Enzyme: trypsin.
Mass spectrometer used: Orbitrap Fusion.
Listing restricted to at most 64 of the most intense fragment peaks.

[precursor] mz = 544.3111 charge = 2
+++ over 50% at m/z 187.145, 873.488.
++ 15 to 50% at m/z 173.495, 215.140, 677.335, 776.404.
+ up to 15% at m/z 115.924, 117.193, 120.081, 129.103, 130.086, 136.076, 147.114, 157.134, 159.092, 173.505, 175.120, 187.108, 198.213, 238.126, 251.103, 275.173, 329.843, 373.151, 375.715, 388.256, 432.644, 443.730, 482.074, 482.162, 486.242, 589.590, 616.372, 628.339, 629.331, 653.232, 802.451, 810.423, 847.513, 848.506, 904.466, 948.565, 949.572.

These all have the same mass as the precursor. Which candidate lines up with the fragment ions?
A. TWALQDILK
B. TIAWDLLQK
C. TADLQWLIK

B, namely TIAWDLLQK.

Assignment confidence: very strong, 99%
Fragment ions: y1-H2O = 129.103 | y1-NH3 = 130.086 | y1 = 147.114 | imm. W = 159.092 | a2 = 187.145 | b2 = 215.140 | y2 = 275.173 | int(AWD) = 373.151 | y3 = 388.256 | y5 = 616.372 | y6 = 802.451 | y7 = 873.488